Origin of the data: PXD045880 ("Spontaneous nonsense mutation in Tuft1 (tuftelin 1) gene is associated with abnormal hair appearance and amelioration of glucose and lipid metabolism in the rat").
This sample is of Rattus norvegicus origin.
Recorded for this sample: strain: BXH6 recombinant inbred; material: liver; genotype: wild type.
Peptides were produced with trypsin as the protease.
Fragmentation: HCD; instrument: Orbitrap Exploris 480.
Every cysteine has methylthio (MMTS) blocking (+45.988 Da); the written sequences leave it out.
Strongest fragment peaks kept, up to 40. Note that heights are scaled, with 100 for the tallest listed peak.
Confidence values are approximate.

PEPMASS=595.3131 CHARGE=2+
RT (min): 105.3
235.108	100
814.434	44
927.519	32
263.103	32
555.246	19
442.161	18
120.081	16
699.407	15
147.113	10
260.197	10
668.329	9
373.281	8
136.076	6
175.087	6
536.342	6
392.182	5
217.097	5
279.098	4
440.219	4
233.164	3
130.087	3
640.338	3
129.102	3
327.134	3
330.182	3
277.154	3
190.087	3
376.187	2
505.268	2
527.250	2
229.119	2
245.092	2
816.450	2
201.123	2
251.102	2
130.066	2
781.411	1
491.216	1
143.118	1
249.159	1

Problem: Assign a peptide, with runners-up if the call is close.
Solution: DFIDYYLIK - 99%

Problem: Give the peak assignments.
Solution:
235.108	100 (a2)
814.434	44 (y6)
927.519	32 (y7)
263.103	32 (b2)
555.246	19 (int(IDYY))
442.161	18 (int(DYY))
120.081	16 (immonium F)
699.407	15 (y5)
147.113	10 (y1)
260.197	10 (y2)
668.329	9 (unknown)
373.281	8 (y3)
136.076	6 (immonium Y)
175.087	6 (unknown)
536.342	6 (y4)
392.182	5 (int(IDY))
217.097	5 (unknown)
279.098	4 (int(DY))
440.219	4 (int(YYL))
233.164	3 (unknown)
130.087	3 (y1-NH3)
640.338	3 (unknown)
129.102	3 (y1-H2O)
327.134	3 (int(YY))
330.182	3 (unknown)
277.154	3 (int(YL))
190.087	3 (unknown)
376.187	2 (b3)
505.268	2 (unknown)
527.250	2 (unknown)
229.119	2 (int(ID))
245.092	2 (b2-H2O)
816.450	2 (unknown)
201.123	2 (int(ID-CO))
251.102	2 (int(DY-CO))
130.066	2 (unknown)
781.411	1 (unknown)
491.216	1 (b4)
143.118	1 (unknown)
249.159	1 (int(YL-CO))

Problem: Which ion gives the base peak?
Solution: For m/z 235.108, the assignment is a2: the first 2 residues (DF), charge 1+, minus CO.